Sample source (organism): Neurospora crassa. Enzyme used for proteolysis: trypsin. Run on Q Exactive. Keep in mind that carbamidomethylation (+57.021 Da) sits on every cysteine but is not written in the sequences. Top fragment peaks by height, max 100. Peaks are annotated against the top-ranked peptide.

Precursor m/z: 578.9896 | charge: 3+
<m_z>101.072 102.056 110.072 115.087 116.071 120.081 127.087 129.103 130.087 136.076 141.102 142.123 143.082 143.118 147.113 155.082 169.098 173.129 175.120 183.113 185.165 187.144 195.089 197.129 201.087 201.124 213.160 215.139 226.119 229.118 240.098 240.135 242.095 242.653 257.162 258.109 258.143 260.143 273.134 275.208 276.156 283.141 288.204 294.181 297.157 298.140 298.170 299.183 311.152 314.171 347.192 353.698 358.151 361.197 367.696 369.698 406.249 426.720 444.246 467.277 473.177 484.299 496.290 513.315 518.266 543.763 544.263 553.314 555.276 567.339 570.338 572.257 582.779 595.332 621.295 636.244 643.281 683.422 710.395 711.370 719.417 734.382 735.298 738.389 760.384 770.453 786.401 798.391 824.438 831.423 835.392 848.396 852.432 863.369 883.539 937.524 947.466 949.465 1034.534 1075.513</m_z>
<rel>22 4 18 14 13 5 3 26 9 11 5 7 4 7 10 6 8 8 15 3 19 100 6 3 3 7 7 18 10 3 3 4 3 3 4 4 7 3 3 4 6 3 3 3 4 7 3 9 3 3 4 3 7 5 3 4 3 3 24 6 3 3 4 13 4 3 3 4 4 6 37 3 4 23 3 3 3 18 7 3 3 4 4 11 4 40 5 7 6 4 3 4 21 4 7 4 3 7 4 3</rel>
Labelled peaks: 175.120 (y(1) +R), 288.204 (y(2) +I), 513.315 (y(4) +PQ), 257.162 (y(4)^2), 570.338 (y(5) +G), 683.422 (y(6) +L), 770.453 (y(7) +S), 883.539 (y(8) +I), 143.082 (b(2) +AA), 299.183 (b(3) +R), 467.277 (b(5) +PA), 595.332 (b(6) +Q), 298.170 (b(6)^2), 738.389 (b(7) +E[+14.0157]), 369.698 (b(7)^2), 852.432 (b(8) +N), 426.720 (b(8)^2), 496.290 (y(4)-NH3), 553.314 (y(5)-NH3), 1034.534 (b(10)-H2O), 518.266 (b(10)-NH3^2), 115.087 (a(2)), 567.339 (a(6)), 710.395 (a(7)), 824.438 (a(8)), 283.141 (internal-GPQ), 297.157 (internal-PAQ), 101.072 (Q immonium)
Call: AARPAQE[+14.0157]NISLGPQIR
Conf.: 90%
PTMs: methylation on E7; Precursor error: -3.9 ppm; Explained intensity: 37%; Source protein: Small ribosomal subunit protein uS11 (rps-14, P19115); Residues whose order the peaks leave open: P4-A5, P13-Q14